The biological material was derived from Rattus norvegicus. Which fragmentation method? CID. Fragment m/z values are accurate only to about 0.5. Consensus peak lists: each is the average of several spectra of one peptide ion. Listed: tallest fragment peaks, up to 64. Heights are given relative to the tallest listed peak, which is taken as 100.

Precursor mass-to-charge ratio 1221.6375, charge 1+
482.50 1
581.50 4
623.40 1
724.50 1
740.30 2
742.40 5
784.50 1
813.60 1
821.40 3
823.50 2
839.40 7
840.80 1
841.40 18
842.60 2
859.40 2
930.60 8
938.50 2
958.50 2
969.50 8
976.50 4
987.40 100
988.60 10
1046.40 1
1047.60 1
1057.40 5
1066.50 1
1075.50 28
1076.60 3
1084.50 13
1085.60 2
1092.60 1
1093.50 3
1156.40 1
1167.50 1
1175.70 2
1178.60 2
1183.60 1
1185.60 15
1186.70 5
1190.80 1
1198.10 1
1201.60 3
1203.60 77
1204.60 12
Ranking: {"HPGSFDVVHVK": "99%"}
Mods: none; Cleavages seen: 6 of 10; Protein: Small ribosomal subunit protein eS4 (Rps4x, P62703); Order taken from the database: S4-V8
Labelled peaks: 930.60 = y8; 987.40 = y9; 1084.50 = y10; 839.40 = b8; 976.50 = b9; 1075.50 = b10; 969.50 = y9-H2O; 821.40 = b8-H2O; 1203.60 = p-H2O; 988.60 = y9 13C; 1076.60 = b10 13C; 1085.60 = y10 13C